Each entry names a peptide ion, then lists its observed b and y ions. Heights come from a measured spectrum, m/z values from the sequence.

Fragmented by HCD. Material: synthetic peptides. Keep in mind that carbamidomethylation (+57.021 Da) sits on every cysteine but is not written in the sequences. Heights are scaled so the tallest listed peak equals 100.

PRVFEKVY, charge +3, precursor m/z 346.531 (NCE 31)
(127.5842, 6) <b2^2>
(177.1184, 3) <b3^2>
(182.0812, 50) <y1>
(250.6526, 4) <b4^2>
(254.1611, 100) <b2>
(281.1496, 10) <y2>
(315.1739, 5) <b5^2>
(353.2296, 28) <b3>
(379.2214, 4) <b6^2>
(409.2445, 10) <y3>
(428.7556, 20) <b7^2>
(470.7662, 4) <y7^2>
(500.2980, 25) <b4>
(538.2871, 9) <y4>
(629.3406, 47) <b5>
(757.4355, 29) <b6>

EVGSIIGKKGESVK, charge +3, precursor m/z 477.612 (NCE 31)
(147.1128, 12) <y1>
(229.1183, 5) <b2>
(324.1898, 2) <y6^2>
(373.1718, 1) <b4>
(388.2372, 6) <y7^2>
(416.7480, 44) <y8^2>
(473.2900, 77) <y9^2>
(529.8320, 31) <y10^2>
(573.3481, 14) <y11^2>
(601.8588, 100) <y12^2>
(642.8615, 1) <b13^2>
(647.3723, 17) <y6>
(651.3930, 5) <y13^2>
(775.4672, 3) <y7>
(832.4887, 21) <y8>
(945.5728, 5) <y9>

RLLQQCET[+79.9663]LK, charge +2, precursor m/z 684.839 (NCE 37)
(147.1128, 97) <y1>
(260.1969, 40) <y2>
(270.1924, 18) <b2>
(320.2005, 15) <b5^2>
(383.2765, 52) <b3>
(400.2158, 11) <b6^2>
(511.3351, 78) <b4>
(639.3937, 100) <b5>
(799.4243, 54) <b6>
(928.4669, 59) <b7>

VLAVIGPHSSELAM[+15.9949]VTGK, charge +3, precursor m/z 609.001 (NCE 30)
(147.1128, 4) <y1>
(204.1343, 9) <y2>
(213.1598, 45) <b2>
(284.1969, 31) <b3>
(305.1819, 18) <y3>
(383.2653, 4) <b4>
(404.2504, 5) <y4>
(551.2858, 4) <y5>
(588.2899, 13) <y11^2>
(622.3229, 5) <y6>
(636.8163, 16) <y12^2>
(665.3270, 38) <y13^2>
(721.8690, 46) <y14^2>
(735.4069, 2) <y7>
(771.4033, 26) <y15^2>
(806.9218, 100) <y16^2>
(863.4638, 24) <y17^2>
(864.4495, 4) <y8>
(951.4816, 6) <y9>
(1038.5135, 13) <y10>
(1175.5725, 2) <y11>
(1272.6252, 2) <y12>
(1329.6467, 5) <y13>

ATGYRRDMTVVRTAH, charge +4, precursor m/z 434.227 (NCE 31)
(156.0768, 100) <y1>
(173.0921, 8) <b2>
(227.1139, 3) <y2>
(292.1692, 2) <y5^2>
(328.1616, 6) <y3>
(341.7034, 3) <y6^2>
(353.1932, 6) <b6^2>
(392.2272, 6) <y7^2>
(395.8767, 3) <y10^3>
(410.7067, 37) <b7^2>
(457.7475, 9) <y8^2>
(469.5822, 14) <b12^3>
(476.2269, 3) <b8^2>
(484.2627, 5) <y4>
(503.2648, 26) <b13^3>
(515.2609, 2) <y9^2>
(521.2720, 18) <y13^3>
(526.7507, 16) <b9^2>
(526.9438, 41) <b14^3>
(549.2780, 27) <b5>
(554.9546, 10) <y14^3>
(576.2849, 12) <b10^2>
(583.3311, 9) <y5>
(593.3115, 2) <y10^2>
(625.8192, 2) <b11^2>
(682.3995, 7) <y6>
(783.4471, 4) <y7>

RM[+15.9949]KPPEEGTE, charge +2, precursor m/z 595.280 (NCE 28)
(148.0604, 21) <y1>
(249.1081, 26) <y2>
(304.1438, 12) <b2>
(378.1971, 27) <b6^2>
(432.2387, 66) <b3>
(435.1722, 13) <y4>
(442.7184, 76) <b7^2>
(471.2291, 33) <b8^2>
(521.7529, 86) <b9^2>
(529.2915, 9) <b4>
(661.2675, 19) <y6>
(755.3868, 36) <b6>
(758.3203, 100) <y7>
(884.4294, 17) <b7>
(941.4509, 12) <b8>

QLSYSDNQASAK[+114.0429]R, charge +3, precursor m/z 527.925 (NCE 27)
(175.1190, 10) <y1>
(242.1499, 11) <b2>
(244.6506, 1) <y3^2>
(288.1666, 8) <y4^2>
(323.6852, 6) <y5^2>
(329.1819, 3) <b3>
(387.7145, 3) <y6^2>
(417.2568, 10) <y2>
(444.7359, 6) <y7^2>
(488.2939, 23) <y3>
(492.2453, 3) <b4>
(502.2494, 4) <y8^2>
(545.7654, 29) <y9^2>
(575.3260, 100) <y4>
(579.2773, 4) <b5>
(627.2971, 10) <y10^2>
(646.3631, 64) <y5>
(670.8131, 14) <y11^2>
(694.3043, 8) <b6>
(727.3552, 1) <y12^2>
(774.4217, 6) <y6>
(808.3472, 4) <b7>
(888.4646, 2) <y7>
(936.4058, 2) <b8>
(1003.4915, 1) <y8>
(1090.5236, 3) <y9>